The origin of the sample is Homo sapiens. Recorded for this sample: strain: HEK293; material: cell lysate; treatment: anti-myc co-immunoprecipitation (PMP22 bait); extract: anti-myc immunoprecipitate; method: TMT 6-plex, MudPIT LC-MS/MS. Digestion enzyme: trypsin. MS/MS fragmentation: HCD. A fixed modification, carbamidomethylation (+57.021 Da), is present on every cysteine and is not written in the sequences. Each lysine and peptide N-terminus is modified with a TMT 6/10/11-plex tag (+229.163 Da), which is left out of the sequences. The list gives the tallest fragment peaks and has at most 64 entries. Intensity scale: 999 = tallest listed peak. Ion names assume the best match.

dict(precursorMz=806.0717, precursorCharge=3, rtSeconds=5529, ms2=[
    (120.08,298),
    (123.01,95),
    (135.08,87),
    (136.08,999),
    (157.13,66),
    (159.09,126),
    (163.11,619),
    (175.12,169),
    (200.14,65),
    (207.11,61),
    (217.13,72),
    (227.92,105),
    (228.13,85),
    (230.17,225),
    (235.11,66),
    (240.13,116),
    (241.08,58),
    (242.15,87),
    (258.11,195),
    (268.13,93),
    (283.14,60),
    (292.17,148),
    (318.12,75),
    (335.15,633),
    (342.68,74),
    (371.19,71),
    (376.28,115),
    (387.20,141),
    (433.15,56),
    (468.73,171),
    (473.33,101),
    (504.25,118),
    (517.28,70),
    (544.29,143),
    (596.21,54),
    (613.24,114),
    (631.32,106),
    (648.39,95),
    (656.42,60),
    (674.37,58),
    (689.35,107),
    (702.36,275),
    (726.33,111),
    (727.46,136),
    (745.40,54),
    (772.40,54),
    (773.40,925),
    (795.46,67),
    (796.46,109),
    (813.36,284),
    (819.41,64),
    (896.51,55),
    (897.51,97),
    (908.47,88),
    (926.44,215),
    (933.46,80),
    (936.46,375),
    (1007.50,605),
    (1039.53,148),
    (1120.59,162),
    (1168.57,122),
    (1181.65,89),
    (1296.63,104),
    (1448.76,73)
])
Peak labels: y1 175.12 | y2 335.15 | y4 613.24 | y5 726.33 | y6 813.36 | y7 926.44 | y8 1039.53 | y9 1168.57 | y10 1296.63 | b3 544.29 | b4 631.32 | b5 702.36 | b6 773.40 | b7 936.46 | b8 1007.50 | b9 1120.59 | y2-NH3 318.12 | y3-NH3 433.15 | y4-NH3 596.21 | a5 674.37 | a6 745.40 | a7 908.47 | int AY-CO 207.11 | int AY 235.11 | int IQ 242.15 | int QE 258.11 | int IQE 371.19 | immonium Y 136.08 | tag ion 230.17
Proposed sequence: AQDSAAYAIQELLSIYDCR (99%)
Modifications: only the fixed ones
Chemical formula: C102[13C]4H167N26[15N]O35S
Precursor mass error: -0.4 ppm
Intensity explained: 62%
Backbone bonds with an ion: 15 of 18
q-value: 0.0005
From protein: Serine/threonine-protein kinase ATR (ATR, Q13535)
Protein's organism: Homo sapiens
Neutral mass: 2415.193 Da